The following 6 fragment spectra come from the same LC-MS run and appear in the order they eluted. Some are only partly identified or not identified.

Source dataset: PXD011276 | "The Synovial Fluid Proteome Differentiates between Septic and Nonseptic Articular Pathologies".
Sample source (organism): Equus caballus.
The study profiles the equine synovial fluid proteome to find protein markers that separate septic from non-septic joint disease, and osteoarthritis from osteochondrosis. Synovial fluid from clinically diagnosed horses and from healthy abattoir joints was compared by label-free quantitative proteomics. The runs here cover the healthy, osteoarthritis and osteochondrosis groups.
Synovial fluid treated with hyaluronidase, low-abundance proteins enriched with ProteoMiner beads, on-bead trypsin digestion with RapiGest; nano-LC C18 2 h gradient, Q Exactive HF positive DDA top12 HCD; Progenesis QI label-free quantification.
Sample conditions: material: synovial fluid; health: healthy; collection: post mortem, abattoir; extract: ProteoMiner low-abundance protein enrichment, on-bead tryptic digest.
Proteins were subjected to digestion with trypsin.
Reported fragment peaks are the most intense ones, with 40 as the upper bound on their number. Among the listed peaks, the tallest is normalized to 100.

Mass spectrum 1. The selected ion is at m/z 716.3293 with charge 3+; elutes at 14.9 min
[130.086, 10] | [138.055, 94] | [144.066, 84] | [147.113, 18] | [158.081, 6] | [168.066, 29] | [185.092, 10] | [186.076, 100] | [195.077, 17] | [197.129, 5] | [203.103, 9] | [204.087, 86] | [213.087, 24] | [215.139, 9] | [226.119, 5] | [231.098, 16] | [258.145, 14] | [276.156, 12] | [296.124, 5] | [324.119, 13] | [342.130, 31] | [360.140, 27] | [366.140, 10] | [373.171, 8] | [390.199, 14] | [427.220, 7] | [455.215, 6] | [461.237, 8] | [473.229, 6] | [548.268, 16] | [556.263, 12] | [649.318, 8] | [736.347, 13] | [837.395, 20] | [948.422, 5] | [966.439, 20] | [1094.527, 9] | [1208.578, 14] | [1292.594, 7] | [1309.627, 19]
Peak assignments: -
Matches: unknown

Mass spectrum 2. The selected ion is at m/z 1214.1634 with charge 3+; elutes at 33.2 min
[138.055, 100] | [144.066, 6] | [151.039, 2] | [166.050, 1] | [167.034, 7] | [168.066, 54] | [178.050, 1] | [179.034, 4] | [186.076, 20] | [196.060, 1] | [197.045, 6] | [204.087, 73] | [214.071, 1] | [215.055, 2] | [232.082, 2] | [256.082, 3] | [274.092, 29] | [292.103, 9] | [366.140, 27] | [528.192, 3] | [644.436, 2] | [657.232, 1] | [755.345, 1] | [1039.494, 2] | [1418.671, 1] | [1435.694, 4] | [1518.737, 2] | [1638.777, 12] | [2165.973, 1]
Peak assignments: -
Matches: unidentified

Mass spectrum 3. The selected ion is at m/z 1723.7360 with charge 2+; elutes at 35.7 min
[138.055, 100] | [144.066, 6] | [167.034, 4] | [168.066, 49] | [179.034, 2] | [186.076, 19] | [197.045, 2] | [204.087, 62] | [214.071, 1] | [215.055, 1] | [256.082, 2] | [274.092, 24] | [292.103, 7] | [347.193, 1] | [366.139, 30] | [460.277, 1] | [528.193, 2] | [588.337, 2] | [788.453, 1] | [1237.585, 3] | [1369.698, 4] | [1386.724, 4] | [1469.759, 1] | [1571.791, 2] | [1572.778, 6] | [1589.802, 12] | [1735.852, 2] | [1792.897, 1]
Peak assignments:
* 347.193 = y3+ +AEK
* 460.277 = y4+ +L
* 588.337 = y5+ +Q
* 788.453 = y7+ +SL
* 138.055 = HexNAc fragment oxonium
* 144.066 = HexNAc fragment oxonium
* 168.066 = HexNAc-2H2O oxonium
* 186.076 = HexNAc-H2O oxonium
* 204.087 = HexNAc oxonium
* 274.092 = NeuAc-H2O oxonium
* 292.103 = NeuAc oxonium
* 366.139 = HexHexNAc oxonium
* 528.193 = Hex2HexNAc oxonium
* 1386.724 = Y0+
* 1589.802 = Y1+
* 1735.852 = Y1+Fuc+
* 1792.897 = Y2+
Matches:
* QELN(HexNAc4Hex5Fuc1NeuAc1)NSLQLAEK, probability 90%
Chemical formula: C137H228N22O79

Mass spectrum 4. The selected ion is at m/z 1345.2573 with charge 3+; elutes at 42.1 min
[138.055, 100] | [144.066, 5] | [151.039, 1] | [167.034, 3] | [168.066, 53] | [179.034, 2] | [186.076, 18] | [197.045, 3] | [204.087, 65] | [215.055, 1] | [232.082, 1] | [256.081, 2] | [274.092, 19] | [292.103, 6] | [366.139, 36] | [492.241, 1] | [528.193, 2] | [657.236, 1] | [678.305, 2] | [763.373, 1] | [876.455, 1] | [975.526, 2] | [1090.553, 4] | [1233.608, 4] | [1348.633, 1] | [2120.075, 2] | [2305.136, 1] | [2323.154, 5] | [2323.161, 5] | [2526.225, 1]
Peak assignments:
* 763.373 = b8+
* 876.455 = b9+ +L
* 975.526 = b10+ +V
* 1090.553 = b11+ +D
* 138.055 = HexNAc fragment oxonium
* 144.066 = HexNAc fragment oxonium
* 168.066 = HexNAc-2H2O oxonium
* 186.076 = HexNAc-H2O oxonium
* 204.087 = HexNAc oxonium
* 274.092 = NeuAc-H2O oxonium
* 292.103 = NeuAc oxonium
* 366.139 = HexHexNAc oxonium
* 528.193 = Hex2HexNAc oxonium
* 657.236 = HexHexNAcNeuAc oxonium
* 2120.075 = Y0+
* 2323.154 = Y1+
* 2526.225 = Y2+
Matches:
* YKGTAGNALVDGASQLVGEN(HexNAc4Hex5NeuAc1)R, probability 90%
Chemical formula: C162H265N33O85

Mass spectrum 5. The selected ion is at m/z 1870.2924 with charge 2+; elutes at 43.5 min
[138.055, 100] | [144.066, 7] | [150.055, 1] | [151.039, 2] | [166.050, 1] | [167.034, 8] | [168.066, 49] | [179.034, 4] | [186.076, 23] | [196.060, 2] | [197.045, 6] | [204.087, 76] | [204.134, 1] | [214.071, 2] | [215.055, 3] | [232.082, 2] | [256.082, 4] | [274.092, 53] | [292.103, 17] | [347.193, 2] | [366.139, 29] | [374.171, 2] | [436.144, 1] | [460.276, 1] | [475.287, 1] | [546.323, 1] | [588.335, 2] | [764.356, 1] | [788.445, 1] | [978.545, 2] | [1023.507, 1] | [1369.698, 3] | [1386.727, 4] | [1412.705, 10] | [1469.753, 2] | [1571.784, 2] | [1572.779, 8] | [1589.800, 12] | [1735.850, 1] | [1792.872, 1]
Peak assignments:
* 347.193 = y3+ +AEK
* 460.276 = y4+ +L
* 588.335 = y5+ +Q
* 788.445 = y7+ +SL
* 1023.507 = b9-NH3+
* 138.055 = HexNAc fragment oxonium
* 144.066 = HexNAc fragment oxonium
* 168.066 = HexNAc-2H2O oxonium
* 186.076 = HexNAc-H2O oxonium
* 204.087 = HexNAc oxonium
* 274.092 = NeuAc-H2O oxonium
* 292.103 = NeuAc oxonium
* 366.139 = HexHexNAc oxonium
* 1386.727 = Y0+
* 1589.800 = Y1+
* 1735.850 = Y1+Fuc+
* 1792.872 = Y2+
Matches:
* QELN(HexNAc4Hex5Fuc1NeuAc2)NSLQLAEK isolated at M+2, probability 90%
Chemical formula: C148H245N23O87

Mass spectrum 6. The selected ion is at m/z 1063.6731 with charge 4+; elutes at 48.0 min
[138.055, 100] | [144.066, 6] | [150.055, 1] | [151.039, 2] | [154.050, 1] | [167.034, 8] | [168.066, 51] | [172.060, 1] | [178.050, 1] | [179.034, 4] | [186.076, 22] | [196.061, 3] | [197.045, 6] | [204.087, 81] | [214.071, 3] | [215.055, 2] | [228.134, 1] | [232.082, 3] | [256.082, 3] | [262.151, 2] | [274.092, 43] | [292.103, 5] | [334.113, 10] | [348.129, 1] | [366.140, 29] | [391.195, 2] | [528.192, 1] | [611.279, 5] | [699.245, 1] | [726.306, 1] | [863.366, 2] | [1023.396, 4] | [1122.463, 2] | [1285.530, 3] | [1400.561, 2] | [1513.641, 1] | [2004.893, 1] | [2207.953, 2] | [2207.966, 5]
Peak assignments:
* 262.151 = y2+ +SR
* 611.279 = y5+ +GYE
* 726.306 = y6+ +D
* 863.366 = y7+ +H
* 1023.396 = y8+ +C(cam)
* 1122.463 = y9+ +V
* 1285.530 = y10+ +Y
* 1400.561 = y11+ +D
* 1513.641 = y12+ +L
* 228.134 = b2+ +LN
* 391.195 = b3+ +Y
* 138.055 = HexNAc fragment oxonium
* 144.066 = HexNAc fragment oxonium
* 168.066 = HexNAc-2H2O oxonium
* 186.076 = HexNAc-H2O oxonium
* 204.087 = HexNAc oxonium
* 274.092 = NeuAc-H2O oxonium
* 292.103 = NeuAc oxonium
* 366.140 = HexHexNAc oxonium
* 528.192 = Hex2HexNAc oxonium
* 2004.893 = Y0+
* 2207.953 = Y1+
Matches:
* LN(HexNAc5Hex4NeuAc2)YTLDYVC(cam)HDGYESR isolated at M+1, probability 90%
Chemical formula: C173H264N30O91S